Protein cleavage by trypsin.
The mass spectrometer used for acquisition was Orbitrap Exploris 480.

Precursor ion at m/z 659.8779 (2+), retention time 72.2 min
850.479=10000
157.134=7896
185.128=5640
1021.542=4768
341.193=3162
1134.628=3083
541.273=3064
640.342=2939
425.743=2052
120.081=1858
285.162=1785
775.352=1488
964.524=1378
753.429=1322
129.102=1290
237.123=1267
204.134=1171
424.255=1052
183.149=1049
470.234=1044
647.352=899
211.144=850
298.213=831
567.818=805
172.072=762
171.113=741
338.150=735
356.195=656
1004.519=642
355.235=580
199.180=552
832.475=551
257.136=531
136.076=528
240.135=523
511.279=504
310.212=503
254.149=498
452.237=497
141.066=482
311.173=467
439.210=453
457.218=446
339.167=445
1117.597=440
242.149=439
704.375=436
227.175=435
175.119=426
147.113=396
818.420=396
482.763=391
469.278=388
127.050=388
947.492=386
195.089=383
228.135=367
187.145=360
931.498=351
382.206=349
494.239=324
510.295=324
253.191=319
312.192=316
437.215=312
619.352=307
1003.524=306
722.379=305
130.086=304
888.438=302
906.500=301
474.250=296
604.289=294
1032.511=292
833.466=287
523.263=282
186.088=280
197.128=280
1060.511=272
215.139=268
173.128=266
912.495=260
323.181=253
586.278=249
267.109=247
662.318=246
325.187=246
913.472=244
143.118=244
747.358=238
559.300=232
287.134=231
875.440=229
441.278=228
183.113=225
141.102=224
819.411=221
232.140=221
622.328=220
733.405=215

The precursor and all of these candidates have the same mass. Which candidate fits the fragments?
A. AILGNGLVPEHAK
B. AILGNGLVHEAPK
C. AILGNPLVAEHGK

It is C, AILGNPLVAEHGK. A count of matched b and y ions gives 13 for A, 13 for B and 19 for C.

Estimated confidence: 0.99
Interpreted peaks: 147.113: y1 | 204.134: y2 | 341.193: y3 | 470.234: y4 | 541.273: y5 | 640.342: y6 | 753.429: y7 | 850.479: y8 | 425.743: y8++ | 964.524: y9 | 482.763: y9++ | 1021.542: y10 | 511.279: y10++ | 1134.628: y11 | 567.818: y11++ | 185.128: b2 | 298.213: b3 | 355.235: b4 | 469.278: b5 | 129.102: y1-H2O | 130.086: y1-NH3 | 323.181: y3-H2O | 523.263: y5-H2O | 622.328: y6-H2O | 832.475: y8-H2O | 947.492: y9-NH3 | 474.250: y9-NH3++ | 1003.524: y10-H2O | 1004.519: y10-NH3 | 1117.597: y11-NH3 | 559.300: y11-NH3++ | 157.134: a2 | 143.118: int LG-CO | 171.113: int LG | 172.072: int GN | 183.149: int PL-CO | 195.089: int HG | 199.180: int IL-CO | 211.144: int PL | 227.175: int IL | 267.109: int EH | 310.212: int PLV | 325.187: int NPL | 382.206: int LGNP | 424.255: int NPLV | 437.215: int VAEH | 510.295: int PLVAE | 647.352: int PLVAEH